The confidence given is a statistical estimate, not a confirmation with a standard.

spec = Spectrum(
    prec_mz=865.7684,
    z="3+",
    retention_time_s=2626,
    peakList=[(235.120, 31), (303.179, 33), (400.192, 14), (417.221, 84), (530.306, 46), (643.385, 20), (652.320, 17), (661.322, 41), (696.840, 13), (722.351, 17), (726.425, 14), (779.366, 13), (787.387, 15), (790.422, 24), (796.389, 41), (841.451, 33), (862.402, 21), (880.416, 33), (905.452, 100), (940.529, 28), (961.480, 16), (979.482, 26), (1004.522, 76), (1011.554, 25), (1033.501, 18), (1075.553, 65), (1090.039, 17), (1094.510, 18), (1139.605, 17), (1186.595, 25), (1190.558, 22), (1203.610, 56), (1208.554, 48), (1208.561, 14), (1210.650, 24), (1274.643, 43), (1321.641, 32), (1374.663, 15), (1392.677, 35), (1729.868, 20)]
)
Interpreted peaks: 303.179 is y2, 417.221 is y3, 530.306 is y4, 643.385 is y5, 790.422 is y6, 905.452 is y7, 1004.522 is y8, 1075.553 is y9, 1203.610 is y10, 1274.643 is y11, 235.120 is b2, 722.351 is b7, 779.366 is b8, 880.416 is b9, 979.482 is b10, 1094.510 is b11, 1208.554 is b12, 1321.641 is b13, 661.322 is b13(2+), 1392.677 is b14, 696.840 is b14(2+), 796.389 is b16(2+), 1033.501 is b20(2+), 1090.039 is b21(2+), 400.192 is y3-NH3, 726.425 is y6-CH4SO, 841.451 is y7-CH4SO, 1011.554 is y9-CH4SO, 1186.595 is y10-NH3, 1210.650 is y11-CH4SO, 862.402 is b9-H2O, 961.480 is b10-H2O, 1190.558 is b12-H2O, 652.320 is b13-H2O(2+), 1374.663 is b14-H2O, 787.387 is b16-H2O(2+)
Proposed peptides: {"HPTVTADGTVDNLAQAVDM(+15.99)ILNQR": 0.99}
PTMs: oxidation on M19
Formula: C108H179N33O39S
Error: +2.9 ppm
Explained intensity: 94%
Backbone bonds with an ion: 17 of 23
Protein match: Phospholysine phosphohistidine inorganic pyrophosphate phosphatase (A0A8P4G1F3)
Taxon: Dicentrarchus labrax
Observed mass: 2594.283 Da

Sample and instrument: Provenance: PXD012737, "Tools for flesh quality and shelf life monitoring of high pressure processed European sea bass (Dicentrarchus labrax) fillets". Organism(s): Dicentrarchus labrax. Myofibrillar (Tris/DTT/SDS) or sarcoplasmic (Tris) muscle extracts, acrylamide alkylation, short-GeLC in-gel trypsin digestion, C18 cleanup; nanoLC ChromXP C18 45 min gradient, TripleTOF 5600, IDA library of pooled mixture then SWATH per pool. Recorded for this sample: run type: pooled QC. The protease here was trypsin. Spectrometer: TripleTOF 5600.